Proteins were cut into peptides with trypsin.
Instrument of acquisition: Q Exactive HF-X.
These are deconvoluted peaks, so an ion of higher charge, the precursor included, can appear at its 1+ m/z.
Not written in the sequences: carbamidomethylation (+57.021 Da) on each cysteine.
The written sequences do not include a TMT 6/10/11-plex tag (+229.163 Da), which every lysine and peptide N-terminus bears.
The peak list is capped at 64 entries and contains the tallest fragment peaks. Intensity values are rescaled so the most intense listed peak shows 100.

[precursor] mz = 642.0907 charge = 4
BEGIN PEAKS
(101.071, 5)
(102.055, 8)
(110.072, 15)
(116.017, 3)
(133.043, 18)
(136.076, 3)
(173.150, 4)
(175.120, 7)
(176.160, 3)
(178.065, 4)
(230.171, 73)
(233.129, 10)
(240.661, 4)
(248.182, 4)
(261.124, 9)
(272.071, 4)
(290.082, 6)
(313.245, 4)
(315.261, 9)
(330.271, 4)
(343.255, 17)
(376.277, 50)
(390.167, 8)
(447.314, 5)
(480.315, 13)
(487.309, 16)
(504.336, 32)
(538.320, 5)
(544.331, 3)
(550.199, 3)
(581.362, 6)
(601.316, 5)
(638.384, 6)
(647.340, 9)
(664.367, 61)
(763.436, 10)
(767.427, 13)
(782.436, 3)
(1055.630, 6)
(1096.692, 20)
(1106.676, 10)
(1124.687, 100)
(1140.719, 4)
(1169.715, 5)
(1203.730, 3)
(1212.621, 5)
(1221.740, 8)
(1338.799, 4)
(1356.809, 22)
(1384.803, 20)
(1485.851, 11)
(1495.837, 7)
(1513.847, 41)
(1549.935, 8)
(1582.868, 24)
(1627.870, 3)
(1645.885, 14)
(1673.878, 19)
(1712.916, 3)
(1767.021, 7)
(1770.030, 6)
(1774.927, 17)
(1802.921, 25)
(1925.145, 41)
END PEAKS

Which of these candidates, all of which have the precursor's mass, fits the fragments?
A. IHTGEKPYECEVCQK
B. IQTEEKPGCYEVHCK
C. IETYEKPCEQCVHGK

Answer: A
The b and y ion matches total 16 for A, 2 for B and 2 for C.

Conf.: 0.99
Assigned peaks:
  1124.69 b6
  230.17 cleaved tag
  664.37 y3
  376.28 y1
  1513.85 b9
  504.34 y2
  1802.92 b11
  1356.81 a8
  1384.80 b8
  1096.69 a6
  1673.88 b10
  133.04 imm(C(cam))
  1774.93 a11
  343.26 b1
  487.31 y2-NH3
  110.07 imm(H)
  1645.89 a10
  480.32 b2
  767.43 b5
  1485.85 a9
  1106.68 b6-H2O
  233.13 PY-CO internal
  763.44 y4
  261.12 PY internal
  315.26 a1
  647.34 y3-NH3
  1221.74 b7
  102.06 imm(E)
  390.17 PYE internal
  1495.84 b9-H2O
  581.36 b3
  290.08 EC internal
  638.38 b4
  101.07 imm(Q)
  272.07 EC-H2O internal
  240.66 b2++
  136.08 imm(Y)
  544.33 GEK internal
  550.20 PYEC internal
  1203.73 b7-H2O